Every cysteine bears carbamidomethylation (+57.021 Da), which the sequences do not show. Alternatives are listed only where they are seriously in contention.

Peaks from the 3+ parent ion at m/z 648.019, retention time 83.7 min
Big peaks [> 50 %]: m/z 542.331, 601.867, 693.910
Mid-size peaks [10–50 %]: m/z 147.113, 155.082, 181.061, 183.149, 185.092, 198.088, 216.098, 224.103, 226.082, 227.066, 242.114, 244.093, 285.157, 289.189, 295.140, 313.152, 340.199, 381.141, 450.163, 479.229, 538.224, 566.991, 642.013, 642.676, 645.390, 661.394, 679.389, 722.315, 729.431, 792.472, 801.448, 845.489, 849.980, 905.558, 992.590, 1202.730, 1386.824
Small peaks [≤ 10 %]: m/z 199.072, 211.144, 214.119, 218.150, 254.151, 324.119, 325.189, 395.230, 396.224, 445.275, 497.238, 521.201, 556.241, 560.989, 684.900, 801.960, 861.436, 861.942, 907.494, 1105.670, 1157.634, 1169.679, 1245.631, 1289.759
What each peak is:
y1 +K	147.113
y2 +A	218.150
y3 +A	289.189
y5 +GV	445.275
y6 +P	542.331
y7 +H	679.389
y7^2	340.199
y8 +L	792.472
y9 +L	905.558
y10 +S	992.590
y11 +L	1105.670
y12 +P	1202.730
y12^2	601.867
y13 +S	1289.759
y13^2	645.390
y14 +P	1386.824
y14^2	693.910
y15^2 +A	729.431
y17^2 +GS	801.448
y18^2 +P	849.980
y18^3	566.991
y19^2 +D	907.494
b2 +QD	244.093
b6	556.241
y14-18^2	684.900
b2-18	226.082
b2-17	227.066
b3-17	324.119
b4-17	381.141
b6-18	538.224
b8-18	722.315
a2	216.098
a3	313.152
precursor-18^3	642.013
internal-PG	155.082
internal-PL-28	183.149
internal-PS	185.092
internal-PL	211.144
internal-PGS-18	224.103
internal-PGS	242.114
internal-PGV	254.151
internal-PGVA	325.189
internal-PSPL	395.230
internal-PGVAA	396.224
internal-PGSAPS	497.238
Top hit: QDPGSAPSPLSLLHPGVAAK
Assignment confidence: 0.99
PTMs: none | Formula: C86H140N24O27 | Explained intensity: 80% | Neutral mass: 1941.035 Da | Residues whose order the peaks leave open: G4-S5, G16-V17

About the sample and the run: Sample species: Homo sapiens. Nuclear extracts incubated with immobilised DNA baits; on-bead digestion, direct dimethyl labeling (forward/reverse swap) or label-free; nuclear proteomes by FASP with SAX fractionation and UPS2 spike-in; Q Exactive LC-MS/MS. Experimental condition: treatment: SP1 motif DNA; method: label-free. For digestion, trypsin was used. The method of fragmentation was HCD.